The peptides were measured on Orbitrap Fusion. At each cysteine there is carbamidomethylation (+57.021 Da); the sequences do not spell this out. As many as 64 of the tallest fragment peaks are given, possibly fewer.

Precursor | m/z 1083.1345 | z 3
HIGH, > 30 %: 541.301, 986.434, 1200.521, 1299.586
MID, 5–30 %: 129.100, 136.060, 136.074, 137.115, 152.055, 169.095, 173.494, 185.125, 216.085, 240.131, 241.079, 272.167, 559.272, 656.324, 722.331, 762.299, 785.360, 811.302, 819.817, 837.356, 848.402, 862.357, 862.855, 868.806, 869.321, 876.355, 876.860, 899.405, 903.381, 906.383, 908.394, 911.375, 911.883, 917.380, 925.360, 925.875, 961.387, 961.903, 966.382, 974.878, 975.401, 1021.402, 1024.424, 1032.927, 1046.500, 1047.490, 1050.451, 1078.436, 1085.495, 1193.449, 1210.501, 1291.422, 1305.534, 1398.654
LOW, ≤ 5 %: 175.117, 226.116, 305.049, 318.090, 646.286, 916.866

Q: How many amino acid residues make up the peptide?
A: Length: 29 residues.

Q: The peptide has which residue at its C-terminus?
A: The residue is arginine (R).

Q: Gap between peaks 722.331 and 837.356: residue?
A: The observed gap, 115.025, agrees with the residue mass of aspartate (D), 115.027.

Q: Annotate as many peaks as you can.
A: 175.117 -> y1 +R, 272.167 -> y2 +P, 541.301 -> y5 +PAT, 656.324 -> y6 +D, 785.360 -> y7 +E, 899.405 -> y8 +N, 986.434 -> y9 +S, 1085.495 -> y10 +V, 1200.521 -> y11 +D, 1299.586 -> y12 +V, 1398.654 -> y13 +V, 559.272 -> b5, 722.331 -> b6 +Y, 837.356 -> b7 +D, 1291.422 -> b11, 811.302 -> b14^2 +KSD, 868.806 -> b15^2 +D, 925.360 -> b16^2 +L, 974.878 -> b17^2 +V, 1024.424 -> b18^2 +V, 906.383 -> b8-98, 1021.402 -> b9-98, 1078.436 -> b10-98, 1193.449 -> b11-98, 762.299 -> b14-98^2, 819.817 -> b15-98^2, 876.355 -> b16-98^2, 925.875 -> b17-98^2, 966.382 -> b17-17^2, 975.401 -> b18-98^2, 1032.927 -> b19-98^2, 1050.451 -> precursor-98^3, 169.095 -> int PA, 318.090 -> int SDD, 136.074 -> immonium Y, 869.321 -> b15^2 isotope, 876.860 -> b16-98^2 isotope

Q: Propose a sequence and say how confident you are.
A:
- DSLSRYDS[+79.9663]DGDKSDDLVVDVSNEDPATPR	98%